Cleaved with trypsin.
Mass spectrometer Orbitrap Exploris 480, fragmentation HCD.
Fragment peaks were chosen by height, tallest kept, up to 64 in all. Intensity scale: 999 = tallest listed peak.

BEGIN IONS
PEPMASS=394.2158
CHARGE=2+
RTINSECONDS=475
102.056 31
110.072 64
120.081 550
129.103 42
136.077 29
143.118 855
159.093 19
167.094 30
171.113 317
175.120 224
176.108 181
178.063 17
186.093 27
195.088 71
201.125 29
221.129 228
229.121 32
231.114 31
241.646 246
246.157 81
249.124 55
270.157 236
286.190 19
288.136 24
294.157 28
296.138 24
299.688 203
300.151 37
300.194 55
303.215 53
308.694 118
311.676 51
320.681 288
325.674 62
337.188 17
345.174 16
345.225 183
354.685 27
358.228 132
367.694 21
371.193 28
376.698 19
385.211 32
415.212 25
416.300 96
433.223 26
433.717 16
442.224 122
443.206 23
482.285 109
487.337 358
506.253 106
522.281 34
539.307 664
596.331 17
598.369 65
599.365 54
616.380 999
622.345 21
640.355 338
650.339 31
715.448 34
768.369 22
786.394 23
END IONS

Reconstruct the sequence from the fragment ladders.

The 2+ precursor ion, m/z 394.2158, has neutral mass 786.417 Da.

The y ladder begins at 19.018 (water plus a proton) and is read from the C-terminus:
y1 175.120: +156.102 = R
y2 246.157: +71.037 = A
y3 345.225: +99.068 = V
y4 482.285: +137.060 = H
y5 539.307: +57.022 = G
y6 640.355: +101.048 = T
From: last y ion; to: whole peptide (MH+); difference: 147.07 = F

Starting from a proton (1.007), the b series reads from the N-terminus:
b2 249.124: +248.117 = a gap consistent with F + T
b4 443.206: +194.082 = a gap consistent with G + H
End of the b ladder to MH+ - H2O: 326.21 = a gap, not read here

Peptide match FTGHVAR; calc. mass 786.414 Da.

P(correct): 99%
Interpreted peaks: y1 +R at 175.12, y2 +A at 246.16, y3 +V at 345.23, y4 +H at 482.29, y4^2 at 241.65, y5 +G at 539.31, y5^2 at 270.16, y6 +T at 640.36, y6^2 at 320.68, b2 +FT at 249.12, b4 +GH at 443.21, y5-NH3 at 522.28, y6-H2O at 622.35, y6-H2O^2 at 311.68, b2-H2O at 231.11, b3-H2O at 288.14, a2 at 221.13, a4 at 415.21, p-H2O^2 at 385.21, internal-VA-CO at 143.12, internal-GH-CO at 167.09, internal-VA at 171.11, internal-GH at 195.09, internal-GHV at 294.16, internal-TGH at 296.14, imm. H at 110.07, imm. F at 120.08